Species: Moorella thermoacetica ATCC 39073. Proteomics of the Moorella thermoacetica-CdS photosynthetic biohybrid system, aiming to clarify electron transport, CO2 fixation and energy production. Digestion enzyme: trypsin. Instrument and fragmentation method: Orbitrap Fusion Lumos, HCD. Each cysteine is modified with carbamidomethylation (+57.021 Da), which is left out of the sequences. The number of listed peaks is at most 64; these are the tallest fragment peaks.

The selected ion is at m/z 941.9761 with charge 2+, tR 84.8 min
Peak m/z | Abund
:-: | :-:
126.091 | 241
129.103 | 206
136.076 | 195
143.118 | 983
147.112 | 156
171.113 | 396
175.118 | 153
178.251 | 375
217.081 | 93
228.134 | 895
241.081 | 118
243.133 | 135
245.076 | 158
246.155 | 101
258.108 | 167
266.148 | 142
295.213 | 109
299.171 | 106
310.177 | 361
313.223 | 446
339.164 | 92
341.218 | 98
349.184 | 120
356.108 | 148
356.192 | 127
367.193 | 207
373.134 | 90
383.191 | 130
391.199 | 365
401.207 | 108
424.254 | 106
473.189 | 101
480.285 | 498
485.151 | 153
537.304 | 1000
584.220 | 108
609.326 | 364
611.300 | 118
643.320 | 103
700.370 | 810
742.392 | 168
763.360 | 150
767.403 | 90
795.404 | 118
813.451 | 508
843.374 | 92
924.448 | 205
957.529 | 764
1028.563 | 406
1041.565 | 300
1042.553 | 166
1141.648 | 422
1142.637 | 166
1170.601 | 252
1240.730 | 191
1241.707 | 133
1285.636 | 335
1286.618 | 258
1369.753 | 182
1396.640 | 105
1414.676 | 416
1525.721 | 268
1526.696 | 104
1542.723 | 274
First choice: GLGIQEDEVELYGK(+42.01)YK, 90%
Modified residues: acetylation on K14; Error: +0.9 ppm; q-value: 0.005; Neutral mass: 1881.938 Da
Ion assignments: imm(K(ac)-NH3) = 126.09, y1-H2O = 129.10, imm(Y) = 136.08, a2 = 143.12, y1 = 147.11, b2 = 171.11, ED-CO internal = 217.08, b3 = 228.13, EL internal = 243.13, ED internal = 245.08, QE internal = 258.11, GIQ internal = 299.17, y2 = 310.18, a4 = 313.22, b4 = 341.22, QED internal = 373.13, YGK(+42.01) internal = 391.20, EDEV internal = 473.19, y3 = 480.29, y4 = 537.30, y10^2 = 643.32, y5 = 700.37, y12-NH3^2 = 763.36, y6 = 813.45, y8 = 1041.57, y9 = 1170.60, y10 = 1285.64, y11 = 1414.68, y12-NH3 = 1525.72, y12 = 1542.72